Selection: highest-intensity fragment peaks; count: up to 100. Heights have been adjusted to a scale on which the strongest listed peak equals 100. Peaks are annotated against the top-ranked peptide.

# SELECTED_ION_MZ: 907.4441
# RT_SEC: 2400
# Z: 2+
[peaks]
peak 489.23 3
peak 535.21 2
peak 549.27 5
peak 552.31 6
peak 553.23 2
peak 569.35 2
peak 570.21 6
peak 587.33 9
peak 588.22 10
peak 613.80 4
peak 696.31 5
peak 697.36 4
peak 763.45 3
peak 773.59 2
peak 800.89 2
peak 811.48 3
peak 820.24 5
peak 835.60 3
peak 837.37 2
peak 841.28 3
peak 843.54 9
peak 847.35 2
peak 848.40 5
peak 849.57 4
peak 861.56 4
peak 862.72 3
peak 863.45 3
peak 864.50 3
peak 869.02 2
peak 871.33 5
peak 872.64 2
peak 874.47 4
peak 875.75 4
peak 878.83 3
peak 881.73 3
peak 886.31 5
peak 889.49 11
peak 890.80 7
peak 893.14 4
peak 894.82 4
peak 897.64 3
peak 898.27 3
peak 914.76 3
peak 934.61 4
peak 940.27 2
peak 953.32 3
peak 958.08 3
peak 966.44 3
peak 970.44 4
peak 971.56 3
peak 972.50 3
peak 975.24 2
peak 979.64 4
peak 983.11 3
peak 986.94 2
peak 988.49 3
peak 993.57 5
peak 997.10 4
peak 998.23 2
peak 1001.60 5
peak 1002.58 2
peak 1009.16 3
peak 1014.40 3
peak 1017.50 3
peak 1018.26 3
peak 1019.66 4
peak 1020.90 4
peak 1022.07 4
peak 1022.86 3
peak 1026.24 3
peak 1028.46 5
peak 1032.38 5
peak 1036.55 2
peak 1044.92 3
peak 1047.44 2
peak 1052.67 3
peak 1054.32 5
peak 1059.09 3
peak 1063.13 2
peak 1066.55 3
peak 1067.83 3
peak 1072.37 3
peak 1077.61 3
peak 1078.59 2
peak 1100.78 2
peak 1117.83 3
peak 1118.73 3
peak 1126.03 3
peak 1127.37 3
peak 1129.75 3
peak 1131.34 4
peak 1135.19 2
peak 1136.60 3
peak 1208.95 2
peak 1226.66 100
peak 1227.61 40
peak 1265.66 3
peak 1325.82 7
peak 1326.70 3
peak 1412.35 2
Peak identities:
  549.27 y4
  696.31 y5
  843.54 y6
  1001.60 y8
  1226.66 y10
  1325.82 y11
  489.23 b5
  588.22 b6
  1265.66 b12
  570.21 b6-H2O
  1002.58 y8 13C
  1227.61 y10 13C
  1326.70 y11 13C
Candidate: SSQGQ[Deamidated]VPQSAFFFQVR
Conf.: 60%
Not ruled out: SSQ[Deamidated]GQVPQSAFFFQVR (confidence 30%); SSQGQVPQSAFFFQVR isolated at M+1 (confidence 5%)

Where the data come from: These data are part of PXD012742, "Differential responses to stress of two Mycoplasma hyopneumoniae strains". The study covers Mesomycoplasma hyopneumoniae J and Mesomycoplasma hyopneumoniae 7448. Sample conditions: strain: 7448; treatment: control (no stress). Proteolysis: trypsin. Instrument: LTQ Orbitrap Elite (fragmentation by CID). Fragment m/z values are accurate only to about 0.5.